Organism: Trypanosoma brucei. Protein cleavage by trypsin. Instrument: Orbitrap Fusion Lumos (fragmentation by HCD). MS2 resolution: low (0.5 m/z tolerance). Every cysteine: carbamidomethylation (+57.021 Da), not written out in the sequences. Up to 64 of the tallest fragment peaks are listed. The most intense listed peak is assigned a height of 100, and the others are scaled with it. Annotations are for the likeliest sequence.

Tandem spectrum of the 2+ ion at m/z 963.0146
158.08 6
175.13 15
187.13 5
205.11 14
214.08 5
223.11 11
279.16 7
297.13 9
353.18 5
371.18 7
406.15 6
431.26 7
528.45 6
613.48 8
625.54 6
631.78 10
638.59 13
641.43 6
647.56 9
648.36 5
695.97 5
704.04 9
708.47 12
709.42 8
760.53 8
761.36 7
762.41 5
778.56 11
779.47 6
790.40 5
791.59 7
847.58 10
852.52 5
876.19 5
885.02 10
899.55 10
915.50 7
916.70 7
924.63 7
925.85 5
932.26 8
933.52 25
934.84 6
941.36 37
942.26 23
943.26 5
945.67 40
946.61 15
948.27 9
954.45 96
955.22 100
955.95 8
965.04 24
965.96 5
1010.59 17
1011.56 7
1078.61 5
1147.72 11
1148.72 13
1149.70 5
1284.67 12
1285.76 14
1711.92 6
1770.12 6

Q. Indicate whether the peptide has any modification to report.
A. The answer is no.

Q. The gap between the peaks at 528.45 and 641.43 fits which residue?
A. The match is leucine or isoleucine (L/I): gap 112.98, residue mass 113.08.

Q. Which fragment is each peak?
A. 158.08 (y1-NH3), 175.13 (y1), 214.08 (b2), 406.15 (y4), 528.45 (b5), 613.48 (a6), 638.59 (b12-H2O++), 641.43 (b6), 647.56 (b12++), 704.04 (b13++), 760.53 (b7-H2O), 778.56 (b7), 779.47 (b7 13C), 790.40 (y8), 847.58 (y9), 876.19 (b17++), 915.50 (b8), 934.84 (y17++), 954.45 (precursor-H2O++), 1010.59 (y10), 1011.56 (y10 13C), 1078.61 (b9), 1147.72 (y11), 1284.67 (y12), 1711.92 (y16)

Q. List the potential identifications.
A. GRVTNIHHYGGTILGSSR
Conf.: 99%

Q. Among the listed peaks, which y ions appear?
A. y1, y4, y8, y9, y10, y11, y12, y16 and y17.

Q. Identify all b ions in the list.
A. b2, b5, b6, b7, b8, b9, b12, b13 and b17.